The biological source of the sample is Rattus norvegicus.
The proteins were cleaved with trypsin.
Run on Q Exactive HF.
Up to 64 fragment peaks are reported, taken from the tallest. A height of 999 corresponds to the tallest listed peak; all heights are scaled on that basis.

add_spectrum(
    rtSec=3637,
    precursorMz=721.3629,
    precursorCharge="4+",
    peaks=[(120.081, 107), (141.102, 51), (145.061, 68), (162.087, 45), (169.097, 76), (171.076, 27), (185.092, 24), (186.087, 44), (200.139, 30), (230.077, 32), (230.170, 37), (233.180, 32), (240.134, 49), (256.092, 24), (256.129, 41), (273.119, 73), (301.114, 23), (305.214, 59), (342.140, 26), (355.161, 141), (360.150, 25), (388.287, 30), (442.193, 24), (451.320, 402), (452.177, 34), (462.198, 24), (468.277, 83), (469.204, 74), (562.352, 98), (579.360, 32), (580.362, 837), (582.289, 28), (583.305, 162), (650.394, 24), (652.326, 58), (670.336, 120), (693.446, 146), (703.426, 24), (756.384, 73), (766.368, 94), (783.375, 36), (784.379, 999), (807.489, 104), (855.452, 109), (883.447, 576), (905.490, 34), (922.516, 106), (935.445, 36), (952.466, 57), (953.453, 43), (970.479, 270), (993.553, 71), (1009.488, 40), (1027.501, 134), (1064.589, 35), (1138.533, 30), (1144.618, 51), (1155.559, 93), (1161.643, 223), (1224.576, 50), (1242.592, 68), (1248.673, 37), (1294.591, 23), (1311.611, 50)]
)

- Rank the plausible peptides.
  [+304.2071]-YDSNVSGQSSFGTSPAADNIEK[+304.2071] (confidence 0.99)

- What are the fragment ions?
  784.379 [b4] | 580.362 [y2] | 883.447 [b5] | 451.320 [y1] | 970.479 [b6] | 1161.643 [y8] | 583.305 [b2] | 693.446 [y3] | 355.161 [int(PAAD)] | 1027.501 [b7] | 670.336 [b3] | 855.452 [a5] | 120.081 [imm F] | 922.516 [y5] | 807.489 [y4] | 562.352 [y2-H2O] | 766.368 [b4-H2O] | 1155.559 [b8] | 468.277 [b1] | 169.097 [int(PA)] | 469.204 [int(PAADN)] | 756.384 [a4] | 273.119 [int(SGQ)] | 993.553 [y6] | 145.061 [int(SG)] | 1242.592 [b9] | 305.214 [cleaved tag] | 652.326 [b3-H2O] | 952.466 [b6-H2O] | 1144.618 [y8-NH3] | 141.102 [int(PA-CO)] | 1311.611 [b10-H2O] | 1224.576 [b9-H2O] | 240.134 [int(PAA)] | 186.087 [int(GQ)] | 953.453 [b6-NH3] | 256.129 [int(SPA)] | 1009.488 [b7-H2O] | 1248.673 [y9] | 1064.589 [y7] | 905.490 [y5-NH3] | 230.077 [int(DN)] | 1138.533 [b8-NH3] | 582.289 [int(PAADNI)] | 360.150 [int(SGQS)] | 185.092 [int(SP)] | 301.114 [int(ADN)]

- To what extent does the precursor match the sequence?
  The expected m/z is 721.3629, making the error -0.1 ppm.